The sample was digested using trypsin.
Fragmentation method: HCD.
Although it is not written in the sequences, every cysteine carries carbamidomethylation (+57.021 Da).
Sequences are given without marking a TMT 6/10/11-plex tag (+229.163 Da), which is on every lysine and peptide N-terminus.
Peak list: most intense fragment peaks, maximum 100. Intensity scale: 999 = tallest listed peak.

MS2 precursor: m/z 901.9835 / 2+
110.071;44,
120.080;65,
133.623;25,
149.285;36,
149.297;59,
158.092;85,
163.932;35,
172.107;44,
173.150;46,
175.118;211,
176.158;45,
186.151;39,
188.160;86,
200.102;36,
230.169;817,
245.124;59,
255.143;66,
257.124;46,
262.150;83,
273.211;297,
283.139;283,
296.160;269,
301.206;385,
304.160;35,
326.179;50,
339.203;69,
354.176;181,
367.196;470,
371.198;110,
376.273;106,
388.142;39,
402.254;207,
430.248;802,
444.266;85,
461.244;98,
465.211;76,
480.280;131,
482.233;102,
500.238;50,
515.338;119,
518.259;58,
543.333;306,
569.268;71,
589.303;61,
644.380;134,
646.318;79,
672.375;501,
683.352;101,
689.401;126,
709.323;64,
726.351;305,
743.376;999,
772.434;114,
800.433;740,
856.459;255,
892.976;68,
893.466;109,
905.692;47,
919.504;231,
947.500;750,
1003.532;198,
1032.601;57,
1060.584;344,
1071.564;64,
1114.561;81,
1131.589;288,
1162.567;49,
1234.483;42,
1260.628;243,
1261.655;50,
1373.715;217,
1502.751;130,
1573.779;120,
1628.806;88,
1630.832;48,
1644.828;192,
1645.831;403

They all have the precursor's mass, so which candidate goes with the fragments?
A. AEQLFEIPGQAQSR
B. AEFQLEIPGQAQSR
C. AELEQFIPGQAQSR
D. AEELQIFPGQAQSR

C, which is AELEQFIPGQAQSR. Matched b and y ions per candidate: 13 for A, 13 for B, 18 for C and 15 for D.

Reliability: very high
Matched peaks: 120.08 = immonium F, 158.09 = y1-NH3, 172.11 = internal QA-CO, 175.12 = y1, 200.10 = internal QA, 230.17 = cleaved tag, 245.12 = y2-NH3, 257.12 = internal GQA, 262.15 = y2, 273.21 = a1, 283.14 = internal PGQ, 301.21 = b1, 354.18 = internal PGQA, 402.25 = a2, 430.25 = b2, 461.24 = y4, 482.23 = internal PGQAQ, 515.34 = a3, 518.26 = internal LEQF, 543.33 = b3, 569.27 = internal PGQAQS, 589.30 = y5, 644.38 = a4, 672.38 = b4, 726.35 = y7-NH3, 743.38 = y7, 772.43 = a5, 800.43 = b5, 856.46 = y8, 892.98 = precursor-H2O++, 893.47 = precursor-NH3++, 919.50 = a6, 947.50 = b6, 1003.53 = y9, 1060.58 = b7, 1114.56 = y10-NH3, 1131.59 = y10, 1260.63 = y11, 1373.72 = y12, 1502.75 = y13